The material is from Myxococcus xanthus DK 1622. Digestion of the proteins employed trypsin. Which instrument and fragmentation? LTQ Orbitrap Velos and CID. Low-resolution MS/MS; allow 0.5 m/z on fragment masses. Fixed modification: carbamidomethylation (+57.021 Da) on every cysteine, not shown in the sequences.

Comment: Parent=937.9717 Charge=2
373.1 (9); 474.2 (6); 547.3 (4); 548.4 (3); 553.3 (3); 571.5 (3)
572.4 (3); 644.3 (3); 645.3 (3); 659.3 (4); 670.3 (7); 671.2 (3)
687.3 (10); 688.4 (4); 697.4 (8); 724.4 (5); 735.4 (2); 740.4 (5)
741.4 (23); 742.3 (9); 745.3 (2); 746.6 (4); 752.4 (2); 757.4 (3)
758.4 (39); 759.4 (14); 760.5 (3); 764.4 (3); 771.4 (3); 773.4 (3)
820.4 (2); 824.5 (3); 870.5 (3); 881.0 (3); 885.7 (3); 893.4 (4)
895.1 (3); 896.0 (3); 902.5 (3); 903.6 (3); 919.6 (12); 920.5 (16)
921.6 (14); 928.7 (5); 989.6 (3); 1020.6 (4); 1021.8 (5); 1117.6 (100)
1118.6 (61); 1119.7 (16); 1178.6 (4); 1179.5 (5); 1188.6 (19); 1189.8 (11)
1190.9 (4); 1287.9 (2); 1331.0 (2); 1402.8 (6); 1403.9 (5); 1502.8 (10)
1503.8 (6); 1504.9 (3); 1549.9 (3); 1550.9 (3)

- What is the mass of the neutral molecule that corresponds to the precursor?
  Mass (neutral) 1873.929 Da, computed as (m/z − 1.00728) × 2.

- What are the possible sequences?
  {"NPNFDVAPPPEPQVPEK": "99%"}

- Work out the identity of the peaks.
  y3+ 373.1; a6+ 659.3; b6-NH3+ 670.3; b6-NH3+ 13C 671.2; b6+ 687.3; b6+ 13C 688.4; y6+ 697.4; b7-H2O+ 740.4; b7-NH3+ 741.4; b7-NH3+ 13C 742.3; b7+ 758.4; b7+ 13C 759.4; y16++ 881.0; y9+ 1020.6; y10+ 1117.6; y10+ 13C 1118.6; b11+ 1178.6; y11+ 1188.6; y11+ 13C 1189.8; y13+ 1402.8; y13+ 13C 1403.9; b14+ 1502.8; b14+ 13C 1503.8; y14+ 1549.9; y14+ 13C 1550.9

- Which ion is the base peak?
  The peak at m/z 1117.6 comes from y10+, that is, the last 10 residues (PPPEPQVPEK), charge 1+.

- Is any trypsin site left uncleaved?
  There are none.